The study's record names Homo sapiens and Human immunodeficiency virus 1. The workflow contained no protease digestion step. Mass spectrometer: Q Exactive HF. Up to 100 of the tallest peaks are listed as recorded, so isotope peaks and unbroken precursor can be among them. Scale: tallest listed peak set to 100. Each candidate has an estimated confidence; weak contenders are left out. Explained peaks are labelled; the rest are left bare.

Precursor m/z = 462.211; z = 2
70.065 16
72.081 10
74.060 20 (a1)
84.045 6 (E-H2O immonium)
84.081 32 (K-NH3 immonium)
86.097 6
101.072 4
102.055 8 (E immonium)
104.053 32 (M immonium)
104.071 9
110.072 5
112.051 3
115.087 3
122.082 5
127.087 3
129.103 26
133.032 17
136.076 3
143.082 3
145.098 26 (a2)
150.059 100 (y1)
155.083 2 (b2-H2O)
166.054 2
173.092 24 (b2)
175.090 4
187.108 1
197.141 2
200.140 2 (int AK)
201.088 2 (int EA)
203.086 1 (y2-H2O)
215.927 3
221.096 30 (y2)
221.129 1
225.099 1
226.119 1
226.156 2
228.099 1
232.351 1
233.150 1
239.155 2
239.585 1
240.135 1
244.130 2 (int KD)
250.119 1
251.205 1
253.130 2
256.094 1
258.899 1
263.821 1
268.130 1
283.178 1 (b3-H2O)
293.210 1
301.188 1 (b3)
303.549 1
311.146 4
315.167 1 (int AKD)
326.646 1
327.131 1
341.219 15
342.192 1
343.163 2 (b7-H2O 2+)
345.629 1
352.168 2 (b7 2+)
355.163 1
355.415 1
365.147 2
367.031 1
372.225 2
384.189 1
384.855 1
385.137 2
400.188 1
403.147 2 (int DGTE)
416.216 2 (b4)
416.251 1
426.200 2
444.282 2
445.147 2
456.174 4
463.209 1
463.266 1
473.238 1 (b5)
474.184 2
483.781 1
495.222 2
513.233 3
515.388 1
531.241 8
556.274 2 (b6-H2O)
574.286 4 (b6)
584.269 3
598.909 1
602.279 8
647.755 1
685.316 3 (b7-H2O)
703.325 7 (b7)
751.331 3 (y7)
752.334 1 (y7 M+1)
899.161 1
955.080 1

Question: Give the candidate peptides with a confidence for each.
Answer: {"TAKDGTEAM": 0.99}

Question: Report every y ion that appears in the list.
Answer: y1, y2 and y7.

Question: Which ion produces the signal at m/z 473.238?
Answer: The peak at m/z 473.238 belongs to b5, i.e. the first 5 residues (TAKDG), charge 1+.

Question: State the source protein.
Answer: GPI-anchor transamidase component PIGU (PIGU, Q9H490, Homo sapiens), residues 423 to 431.